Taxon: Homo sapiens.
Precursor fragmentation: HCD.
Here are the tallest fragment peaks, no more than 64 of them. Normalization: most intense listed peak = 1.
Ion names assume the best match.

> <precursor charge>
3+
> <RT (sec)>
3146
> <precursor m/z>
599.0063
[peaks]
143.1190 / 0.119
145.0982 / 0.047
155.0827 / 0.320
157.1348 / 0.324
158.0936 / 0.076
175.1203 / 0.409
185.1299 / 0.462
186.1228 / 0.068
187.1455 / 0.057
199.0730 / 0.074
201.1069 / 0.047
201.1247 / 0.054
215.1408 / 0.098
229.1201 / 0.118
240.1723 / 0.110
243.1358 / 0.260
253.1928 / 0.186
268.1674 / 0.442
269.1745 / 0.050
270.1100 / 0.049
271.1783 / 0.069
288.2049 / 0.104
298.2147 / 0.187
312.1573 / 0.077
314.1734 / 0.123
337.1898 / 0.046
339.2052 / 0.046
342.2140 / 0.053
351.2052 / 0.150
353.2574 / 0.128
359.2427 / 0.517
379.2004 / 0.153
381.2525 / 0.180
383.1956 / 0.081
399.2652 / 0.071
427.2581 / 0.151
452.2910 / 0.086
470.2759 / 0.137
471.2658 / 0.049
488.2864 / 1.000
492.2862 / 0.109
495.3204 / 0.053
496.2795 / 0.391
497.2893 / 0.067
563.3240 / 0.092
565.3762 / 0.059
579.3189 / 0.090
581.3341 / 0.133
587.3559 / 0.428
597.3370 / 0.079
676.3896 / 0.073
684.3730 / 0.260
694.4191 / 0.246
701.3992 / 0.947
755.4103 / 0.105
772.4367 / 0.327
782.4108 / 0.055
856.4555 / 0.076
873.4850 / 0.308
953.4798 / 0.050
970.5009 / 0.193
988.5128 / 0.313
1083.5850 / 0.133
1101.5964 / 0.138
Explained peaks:
- y1 +R, 175.12
- y2 +L, 288.20
- y3 +A, 359.24
- y4 +E, 488.29
- y5 +V, 587.36
- y6 +N, 701.40
- y6(2+), 351.21
- y7 +A, 772.44
- y8 +T, 873.49
- y9 +D, 988.51
- y10 +L, 1101.60
- b2 +LA, 185.13
- b3 +L, 298.21
- b4 +E, 427.26
- b6 +PG, 581.33
- b7 +I, 694.42
- y1-NH3, 158.09
- y2-NH3, 271.18
- y3-NH3, 342.21
- y4-H2O, 470.28
- y6-NH3, 684.37
- y7-NH3, 755.41
- y8-NH3, 856.46
- y9-H2O, 970.50
- y10-H2O, 1083.59
- b6-H2O, 563.32
- a2, 157.13
- a4, 399.27
- internal PG, 155.08
- internal LD-CO, 201.12
- internal LE-CO, 215.14
- internal LD, 229.12
- internal LE, 243.14
- internal PGI, 268.17
- internal ALE, 314.17
- internal PGIL, 381.25
- internal PGILD, 496.28
Sequence: LALEPGILDTANVEALR
Estimated confidence: 0.99
Next best: -
Share of listed intensity explained: 82% | Cleavages seen: 14 of 16 | Protein match: Vasorin (VASN, Q6EMK4) | Location: 182-198 | Organism: Homo sapiens | Precursor neutral mass: 1793.997 Da